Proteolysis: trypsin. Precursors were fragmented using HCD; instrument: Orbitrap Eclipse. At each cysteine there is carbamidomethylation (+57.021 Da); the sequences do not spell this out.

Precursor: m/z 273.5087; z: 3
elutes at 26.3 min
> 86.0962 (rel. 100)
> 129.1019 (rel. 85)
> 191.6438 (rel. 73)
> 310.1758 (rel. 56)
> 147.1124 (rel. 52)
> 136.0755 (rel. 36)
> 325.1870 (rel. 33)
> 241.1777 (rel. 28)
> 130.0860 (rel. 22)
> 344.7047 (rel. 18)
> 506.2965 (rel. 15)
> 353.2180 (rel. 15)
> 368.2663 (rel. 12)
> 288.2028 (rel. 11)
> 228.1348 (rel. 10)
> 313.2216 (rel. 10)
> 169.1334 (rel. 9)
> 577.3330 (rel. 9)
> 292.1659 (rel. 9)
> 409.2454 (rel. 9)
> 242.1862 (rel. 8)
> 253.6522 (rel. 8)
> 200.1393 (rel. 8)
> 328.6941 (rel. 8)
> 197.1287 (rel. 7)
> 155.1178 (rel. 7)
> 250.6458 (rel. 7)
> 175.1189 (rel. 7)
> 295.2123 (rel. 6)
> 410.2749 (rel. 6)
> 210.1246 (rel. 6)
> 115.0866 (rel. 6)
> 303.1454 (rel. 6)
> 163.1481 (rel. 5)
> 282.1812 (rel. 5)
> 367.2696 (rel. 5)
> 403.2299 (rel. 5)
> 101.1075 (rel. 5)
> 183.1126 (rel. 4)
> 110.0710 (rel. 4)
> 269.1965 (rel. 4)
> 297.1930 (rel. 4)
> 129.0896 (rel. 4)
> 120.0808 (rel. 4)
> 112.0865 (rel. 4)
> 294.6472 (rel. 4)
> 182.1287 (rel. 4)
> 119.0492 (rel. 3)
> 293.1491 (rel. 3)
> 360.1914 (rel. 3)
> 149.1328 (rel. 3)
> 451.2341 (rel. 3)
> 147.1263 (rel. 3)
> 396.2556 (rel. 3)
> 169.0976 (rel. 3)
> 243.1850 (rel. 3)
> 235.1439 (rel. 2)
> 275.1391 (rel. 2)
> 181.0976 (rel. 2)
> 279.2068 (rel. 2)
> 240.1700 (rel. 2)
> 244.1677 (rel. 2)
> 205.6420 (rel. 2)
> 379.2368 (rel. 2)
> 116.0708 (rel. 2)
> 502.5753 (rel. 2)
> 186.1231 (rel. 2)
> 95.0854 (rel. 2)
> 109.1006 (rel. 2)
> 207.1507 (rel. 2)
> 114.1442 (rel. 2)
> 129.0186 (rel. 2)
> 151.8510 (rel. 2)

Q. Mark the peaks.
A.
147.1124  y1
310.1758  y2
409.2454  y3
506.2965  y4
253.6522  y4^2
577.3330  y5
353.2180  y6^2
242.1862  b2
313.2216  b3
410.2749  b4
205.6420  b4^2
129.1019  y1-H2O
130.0860  y1-NH3
292.1659  y2-H2O
293.1491  y2-NH3
344.7047  y6-NH3^2
295.2123  b3-H2O
197.1287  b4-NH3^2
169.0976  internal-AP
200.1393  internal-KA
297.1930  internal-KAP
360.1914  internal-PVY
86.0962  imm(L/I)
101.1075  imm(K)
136.0755  imm(Y)

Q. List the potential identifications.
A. IKAPVYK (firm)